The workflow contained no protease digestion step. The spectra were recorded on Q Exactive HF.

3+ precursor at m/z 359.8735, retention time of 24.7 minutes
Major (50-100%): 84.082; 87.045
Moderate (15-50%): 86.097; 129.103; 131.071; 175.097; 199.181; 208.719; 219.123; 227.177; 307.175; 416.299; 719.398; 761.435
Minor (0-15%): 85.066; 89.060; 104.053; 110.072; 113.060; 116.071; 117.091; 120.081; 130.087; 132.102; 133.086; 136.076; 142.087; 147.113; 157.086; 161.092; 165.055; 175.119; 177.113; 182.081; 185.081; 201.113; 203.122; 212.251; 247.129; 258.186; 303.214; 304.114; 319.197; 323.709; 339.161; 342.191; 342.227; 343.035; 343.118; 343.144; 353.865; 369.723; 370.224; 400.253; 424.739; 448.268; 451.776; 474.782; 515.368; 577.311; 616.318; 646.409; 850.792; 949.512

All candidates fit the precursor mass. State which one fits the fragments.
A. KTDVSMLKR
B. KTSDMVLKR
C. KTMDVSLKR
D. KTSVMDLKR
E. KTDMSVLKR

Candidate B, KTSDMVLKR. Number of matched b and y ions: 5 for A, 10 for B, 5 for C, 6 for D and 7 for E.

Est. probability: 99%
Annotated peaks: K-NH3 immonium = 84.082 | L/I immonium = 86.097 | M immonium = 104.053 | y1 = 175.119 | y4 2+ = 258.186 | y2 = 303.214 | y5 2+ = 323.709 | y3 = 416.299 | y7 2+ = 424.739 | y4 = 515.368 | y5 = 646.409 | y6 = 761.435 | y8 = 949.512